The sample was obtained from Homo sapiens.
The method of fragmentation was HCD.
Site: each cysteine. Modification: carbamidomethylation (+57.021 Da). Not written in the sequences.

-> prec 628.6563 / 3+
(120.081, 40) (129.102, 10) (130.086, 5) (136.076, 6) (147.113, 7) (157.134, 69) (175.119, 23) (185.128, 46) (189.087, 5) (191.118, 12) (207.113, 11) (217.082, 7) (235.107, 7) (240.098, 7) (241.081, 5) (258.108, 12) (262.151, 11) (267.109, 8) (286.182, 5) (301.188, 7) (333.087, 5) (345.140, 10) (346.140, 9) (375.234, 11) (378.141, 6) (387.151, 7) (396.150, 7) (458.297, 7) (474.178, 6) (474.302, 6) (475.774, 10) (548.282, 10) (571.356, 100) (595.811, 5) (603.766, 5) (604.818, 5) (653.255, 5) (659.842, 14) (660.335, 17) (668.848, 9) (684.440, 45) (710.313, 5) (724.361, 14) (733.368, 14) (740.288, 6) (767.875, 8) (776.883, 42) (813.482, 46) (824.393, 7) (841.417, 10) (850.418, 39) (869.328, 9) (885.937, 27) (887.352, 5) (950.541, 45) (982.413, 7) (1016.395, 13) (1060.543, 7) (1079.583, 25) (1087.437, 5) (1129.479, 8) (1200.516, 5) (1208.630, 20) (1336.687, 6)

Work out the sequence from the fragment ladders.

The precursor at m/z 628.6563, charge 3+, has a neutral mass of 1882.947 Da.

y ladder, starting at 19.018 for water plus a proton, read from the C-terminus:
y1 175.119: +156.101 = R
y2 262.151: +87.032 = S
y3 375.234: +113.083 = L/I
y4 474.302: +99.068 = V
y5 571.356: +97.054 = P
y6 684.440: +113.084 = L/I
y7 813.482: +129.042 = E
y8 950.541: +137.059 = H
y9 1079.583: +129.042 = E
y10 1208.630: +129.047 = E
y11 1336.687: +128.057 = Q
From the last y ion up to MH+: 547.27 = an unassigned stretch

b ladder, read from the N-terminal end, beginning with a proton (1.007):
b2 185.128: +184.121 = perhaps A + L/I (order unknown)
b? 1200.516: +1015.388 = an unassigned stretch

Joining the ladders at b 185.128 and y 1336.687: 363.15 = an unassigned stretch

Reading, N- to C-terminus: [gap 184.121][gap 363.15]QEEHELPVLSR (unresolved stretches are given as masses). Any L could be I.

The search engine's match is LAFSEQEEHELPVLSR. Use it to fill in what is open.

- LA: calculated 184.121, observed 184.121
- FSE: calculated 363.143, observed 363.15
The whole peptide comes to 1882.942 Da, against 1882.947 measured.

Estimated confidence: 0.99
Fragment assignments: 571.356 -> y5, 157.134 -> a2, 813.482 -> y7, 185.128 -> b2, 950.541 -> y8, 684.440 -> y6, 776.883 -> y13²⁺, 120.081 -> imm F, 850.418 -> y14²⁺, 885.937 -> y15²⁺, 1079.583 -> y9, 175.119 -> y1, 1208.630 -> y10, 660.335 -> y11-NH3²⁺, 733.368 -> y12²⁺, 659.842 -> y11-H2O²⁺, 724.361 -> y12-H2O²⁺, 258.108 -> EQ internal, 207.113 -> FS-CO internal, 375.234 -> y3, 262.151 -> y2, 475.774 -> y8²⁺, 841.417 -> y14-H2O²⁺, 345.140 -> SEQ internal, 668.848 -> y11²⁺, 267.109 -> EH internal, 767.875 -> y13-H2O²⁺, 235.107 -> FS internal, 240.098 -> EQ-H2O internal, 387.151 -> EQE internal, 396.150 -> EEH internal, 217.082 -> SE internal, 1336.687 -> y11, 474.302 -> y4, 378.141 -> EEH-H2O internal, 189.087 -> SE-CO internal, 595.811 -> y10-H2O²⁺, 1200.516 -> b10, 286.182 -> y5²⁺, 604.818 -> y10²⁺